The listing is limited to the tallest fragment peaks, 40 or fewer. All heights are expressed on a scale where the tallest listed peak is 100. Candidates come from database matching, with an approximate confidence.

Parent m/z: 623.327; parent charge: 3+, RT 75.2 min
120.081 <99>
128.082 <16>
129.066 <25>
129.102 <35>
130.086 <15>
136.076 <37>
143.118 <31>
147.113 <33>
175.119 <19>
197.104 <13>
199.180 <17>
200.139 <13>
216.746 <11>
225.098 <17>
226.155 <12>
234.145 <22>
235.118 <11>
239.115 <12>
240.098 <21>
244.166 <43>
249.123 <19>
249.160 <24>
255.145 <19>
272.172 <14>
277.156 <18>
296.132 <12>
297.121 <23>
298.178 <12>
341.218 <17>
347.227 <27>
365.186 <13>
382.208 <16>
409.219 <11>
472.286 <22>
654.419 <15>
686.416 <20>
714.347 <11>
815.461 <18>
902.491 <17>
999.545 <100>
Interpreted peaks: y9 (999.545) | immonium F (120.081) | b3-17 (297.121) | y4 (472.286) | b2-17 (240.098) | y6 (686.416) | y2-17 (255.145) | y1 (175.119) | y7 (815.461) | y8 (902.491) | int(SH) (225.098) | y2 (272.172) | int(SH-28) (197.104) | b3-18 (296.132) | b2-18 (239.115) | int(SLP) (298.178) | b4-18 (409.219) | b7-18 (714.347) | int(HP) (235.118)
Interpretation: QQGIFASHPSETLSLPR (prob. 90%)
Calculated mass: 1866.9588 Da
Matched intensity: 51%
Bond coverage: 7 of 16
Observed mass: 1866.959 Da
Order not shown by the fragments: Q1-H8, T12-L13, S14-L15

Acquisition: The study covers Candida albicans and Proteus mirabilis HI4320. Experimental condition: strain: HI4320; medium: KBM cell culture medium; treatment: none (unconditioned medium); time: 5 h. The proteins had been digested by trypsin. Acquired on Q Exactive HF.